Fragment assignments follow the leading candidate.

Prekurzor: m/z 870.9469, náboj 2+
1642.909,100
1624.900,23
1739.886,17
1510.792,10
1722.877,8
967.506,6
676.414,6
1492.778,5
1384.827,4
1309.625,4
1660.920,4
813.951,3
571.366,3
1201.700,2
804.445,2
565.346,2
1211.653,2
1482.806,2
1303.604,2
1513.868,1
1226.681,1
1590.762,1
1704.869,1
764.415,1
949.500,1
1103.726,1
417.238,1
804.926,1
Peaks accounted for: 967.51 (b9-H3PO4), 676.41 (y5), 1492.78 (b13-H3PO4), 1384.83 (y12-H3PO4), 1482.81 (y12), 1513.87 (y13-H3PO4), 1226.68 (b11-H3PO4), 1590.76 (b13), 417.24 (y3)
Top candidate: EEHGGLIR(+6)S(ph)PR(+6)HEK(+4)
How sure: probable, 90%
PTMs: a heavy SILAC label on R8, phosphorylation on S9, a heavy SILAC label on R11 and a SILAC label on K14
Formula: C57[13C]12H110[2H]4N25O25P
Intensity explained: 13%
Bond coverage: 4 of 13

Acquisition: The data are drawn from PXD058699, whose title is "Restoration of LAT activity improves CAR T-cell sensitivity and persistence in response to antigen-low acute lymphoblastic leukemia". Derived from Homo sapiens. Protease for the digest: trypsin. Measurements were performed with Q Exactive HF-X as the instrument. The peak lists were processed by MaxQuant, which moves fragments of known charge to their 1+ m/z.